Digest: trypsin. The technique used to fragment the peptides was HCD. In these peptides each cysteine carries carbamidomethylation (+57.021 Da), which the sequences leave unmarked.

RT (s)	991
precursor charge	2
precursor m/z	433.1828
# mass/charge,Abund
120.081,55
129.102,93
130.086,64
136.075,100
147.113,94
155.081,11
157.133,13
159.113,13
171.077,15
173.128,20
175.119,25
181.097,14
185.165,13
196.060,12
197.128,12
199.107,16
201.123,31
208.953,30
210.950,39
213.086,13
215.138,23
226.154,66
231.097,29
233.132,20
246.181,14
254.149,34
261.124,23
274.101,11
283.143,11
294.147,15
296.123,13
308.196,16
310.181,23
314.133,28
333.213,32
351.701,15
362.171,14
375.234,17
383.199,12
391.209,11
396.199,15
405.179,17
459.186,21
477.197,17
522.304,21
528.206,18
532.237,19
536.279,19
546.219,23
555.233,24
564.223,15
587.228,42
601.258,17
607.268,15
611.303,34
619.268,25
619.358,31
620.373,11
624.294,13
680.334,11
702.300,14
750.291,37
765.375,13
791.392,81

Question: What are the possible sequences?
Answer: YPTDSADP, very strong, 99%

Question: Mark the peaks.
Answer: 136.08 is immonium Y | 587.23 is y6-H2O | 750.29 is b7 | 231.10 is y2 | 314.13 is PTD internal | 261.12 is b2 | 546.22 is b5-H2O | 459.19 is b4-H2O | 233.13 is a2 | 477.20 is b4 | 564.22 is b5 | 362.17 is b3 | 702.30 is y7 | 296.12 is PTD-H2O internal | 213.09 is y2-H2O | 274.10 is DSA internal

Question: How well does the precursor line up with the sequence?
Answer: Taking 433.1823 as the calculated m/z, the error equals +1.1 ppm.

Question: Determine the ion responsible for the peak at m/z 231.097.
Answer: At m/z 231.097 the ion is y2, which denotes the last 2 residues (DP), charge 1+.